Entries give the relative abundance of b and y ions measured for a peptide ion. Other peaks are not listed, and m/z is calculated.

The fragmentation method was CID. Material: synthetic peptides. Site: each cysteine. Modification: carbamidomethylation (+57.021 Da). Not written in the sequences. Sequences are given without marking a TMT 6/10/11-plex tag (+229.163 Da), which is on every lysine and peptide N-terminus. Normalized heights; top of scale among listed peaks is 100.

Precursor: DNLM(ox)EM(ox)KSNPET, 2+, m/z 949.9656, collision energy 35
```text
345.197=20 "b1"
777.389=80 "b9²⁺"
777.871=40 "y11²⁺"
890.437=100 "b11²⁺"
```

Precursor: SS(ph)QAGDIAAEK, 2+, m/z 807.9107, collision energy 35
```text
317.202=6 "b1"
376.276=28 "y1"
466.766=2 "y7²⁺"
484.201=6 "b2"
505.318=11 "y2"
576.355=15 "y3"
612.259=3 "b3"
647.393=27 "y4"
683.296=17 "b4"
740.318=16 "b5"
760.477=100 "y5"
855.345=46 "b6"
875.504=8 "y6"
932.525=25 "y7"
968.429=15 "b7"
1003.562=25 "y8"
1039.466=10 "b8"
1110.503=7 "b9"
1131.621=25 "y9"
1239.546=12 "b10"
1298.619=2 "y10"
```

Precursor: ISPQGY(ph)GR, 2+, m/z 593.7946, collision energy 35
```text
175.119=6 "y1"
232.140=3 "y2"
343.254=70 "b1"
379.155=2 "y6²⁺"
422.671=3 "y7²⁺"
430.286=78 "b2"
475.170=4 "y3"
527.339=7 "b3"
532.192=28 "y4"
655.398=40 "b4"
660.250=5 "y5"
712.419=19 "b5"
757.303=100 "y6"
844.335=99 "y7"
955.449=14 "b6"
1012.470=27 "b7"
```

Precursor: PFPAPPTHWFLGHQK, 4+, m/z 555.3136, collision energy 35
```text
321.200=3 "y3²⁺"
349.711=3 "y4²⁺"
376.276=10 "y1"
406.253=1 "y5²⁺"
427.907=5 "y8³⁺"
461.589=1 "y9³⁺"
474.291=18 "b2"
479.787=4 "y6²⁺"
493.940=3 "y10³⁺"
504.334=9 "y2"
526.291=100 "y11³⁺"
537.800=8 "b8²⁺"
572.307=2 "b13³⁺"
572.827=11 "y7²⁺"
582.321=2 "y13³⁺"
614.993=8 "b14³⁺"
630.840=3 "b9²⁺"
631.344=1 "y14³⁺"
641.393=9 "y3"
642.381=44 "b4"
691.880=6 "y9²⁺"
698.415=3 "y4"
704.374=2 "b10²⁺"
740.407=36 "y10²⁺"
760.916=2 "b11²⁺"
788.933=30 "y11²⁺"
824.451=2 "y12²⁺"
857.956=2 "b13²⁺"
937.534=2 "b7"
```

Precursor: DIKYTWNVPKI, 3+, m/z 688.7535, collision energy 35
```text
293.710=1 "y3²⁺"
345.197=8 "b1"
408.273=5 "b3²⁺"
458.281=3 "b2"
489.360=13 "y2"
540.329=19 "b5²⁺"
586.413=100 "y3"
625.361=6 "y8²⁺"
633.368=14 "b6²⁺"
690.390=30 "b7²⁺"
739.924=96 "b8²⁺"
788.450=1 "b9²⁺"
799.524=13 "y5"
803.990=6 "y9²⁺"
815.539=1 "b3"
860.532=16 "y10²⁺"
978.602=1 "b4"
985.603=8 "y6"
1079.650=2 "b5"
1086.651=3 "y7"
1249.714=2 "y8"
1379.772=2 "b7"
1478.841=4 "b8"
```

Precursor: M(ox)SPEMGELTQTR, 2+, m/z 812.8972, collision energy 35
```text
276.167=3 "y2"
374.203=2 "y6²⁺"
377.206=28 "b1"
404.225=6 "y3"
464.238=22 "b2"
505.273=4 "y4"
561.290=2 "b3"
624.798=1 "y11²⁺"
690.333=3 "b4"
747.400=4 "y6"
821.373=10 "b5"
878.395=6 "b6"
935.461=65 "y8"
1007.438=47 "b7"
1064.504=6 "y9"
1120.522=19 "b8"
1161.557=100 "y10"
1221.569=11 "b9"
1248.589=74 "y11"
1349.628=7 "b10"
1450.676=10 "b11"
```

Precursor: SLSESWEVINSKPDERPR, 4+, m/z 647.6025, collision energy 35
```text
214.640=7 "y3²⁺"
257.137=1 "y6³⁺"
272.172=9 "y2"
279.161=72 "y4²⁺"
317.202=3 "b1"
376.223=9 "y7³⁺"
385.201=6 "y6²⁺"
405.233=2 "y8³⁺"
428.273=3 "y3"
430.286=6 "b2"
443.247=6 "y9³⁺"
480.942=12 "y10³⁺"
517.318=9 "b3"
556.979=2 "y12³⁺"
557.315=33 "y4"
563.830=5 "y7²⁺"
607.346=13 "y8²⁺"
619.006=8 "y13³⁺"
664.368=33 "y9²⁺"
672.342=6 "y5"
691.031=5 "y15³⁺"
720.041=3 "y16³⁺"
720.910=53 "y10²⁺"
733.393=33 "b5"
769.395=17 "y6"
770.444=48 "y11²⁺"
772.746=10 "b16³⁺"
805.097=4 "b17³⁺"
834.965=14 "y12²⁺"
910.004=12 "b12²⁺"
919.472=14 "b6"
928.005=5 "y13²⁺"
971.521=2 "y14²⁺"
1016.044=100 "b14²⁺"
1048.515=20 "b7"
1079.558=1 "y16²⁺"
1080.565=9 "b15²⁺"
1147.583=8 "b8"
1260.667=2 "b9"
```

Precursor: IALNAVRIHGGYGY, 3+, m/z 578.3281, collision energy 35
```text
182.081=3 "y1"
239.103=8 "y2"
343.254=1 "b1"
402.166=4 "y3"
414.291=3 "b2"
459.187=1 "y4"
484.316=25 "b7²⁺"
511.264=3 "y9²⁺"
516.209=7 "y5"
527.375=7 "b3"
540.858=14 "b8²⁺"
546.783=3 "y10²⁺"
609.388=100 "b9²⁺"
637.898=24 "b10²⁺"
641.418=7 "b4"
653.268=6 "y6"
666.409=63 "b11²⁺"
695.865=3 "y13²⁺"
712.456=4 "b5"
747.941=25 "b12²⁺"
766.352=4 "y7"
776.451=62 "b13²⁺"
922.453=3 "y8"
1021.521=1 "y9"
```